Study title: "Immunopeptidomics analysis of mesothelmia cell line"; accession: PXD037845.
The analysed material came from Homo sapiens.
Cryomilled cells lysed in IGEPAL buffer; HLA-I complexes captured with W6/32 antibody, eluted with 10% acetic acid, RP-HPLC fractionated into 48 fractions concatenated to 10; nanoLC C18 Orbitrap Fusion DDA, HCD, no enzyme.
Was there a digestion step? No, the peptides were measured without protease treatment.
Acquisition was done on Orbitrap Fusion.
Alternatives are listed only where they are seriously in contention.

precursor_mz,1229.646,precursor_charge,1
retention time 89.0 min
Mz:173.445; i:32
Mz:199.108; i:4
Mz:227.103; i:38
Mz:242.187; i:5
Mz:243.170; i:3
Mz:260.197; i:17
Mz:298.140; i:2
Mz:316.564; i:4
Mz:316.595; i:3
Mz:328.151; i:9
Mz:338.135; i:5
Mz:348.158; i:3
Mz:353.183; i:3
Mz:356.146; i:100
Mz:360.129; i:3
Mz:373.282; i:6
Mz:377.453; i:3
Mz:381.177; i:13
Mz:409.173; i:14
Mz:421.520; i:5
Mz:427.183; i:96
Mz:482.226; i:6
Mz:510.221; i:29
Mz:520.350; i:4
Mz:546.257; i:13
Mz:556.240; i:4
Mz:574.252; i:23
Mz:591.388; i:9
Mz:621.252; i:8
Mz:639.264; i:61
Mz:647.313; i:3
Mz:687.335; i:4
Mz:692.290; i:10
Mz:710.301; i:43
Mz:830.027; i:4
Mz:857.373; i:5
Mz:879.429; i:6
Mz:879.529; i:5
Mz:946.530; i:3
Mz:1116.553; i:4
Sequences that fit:
- (pyro)-QTAPEEAFIKL: 0.99
Mods: cyclisation to pyroglutamate on the N-terminus
Elemental formula: C57H88N12O18
Matched intensity: 75%
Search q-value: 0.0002
Neutral mass: 1228.639 Da
Labelled peaks: 356.15 [internal PEE], 427.18 [internal APEE], 639.26 [b6], 710.30 [b7], 510.22 [b5], 574.25 [internal PEEAF], 260.20 [y2], 381.18 [b4], 692.29 [b7-H2O], 591.39 [y5], 621.25 [b6-H2O], 373.28 [y3], 482.23 [a5], 857.37 [b8], 338.14 [internal PEE-H2O], 242.19 [y2-H2O], 520.35 [y4], 687.34 [internal PEEAFI], 946.53 [y8], 353.18 [a4], 348.16 [internal EAF], 298.14 [internal APE]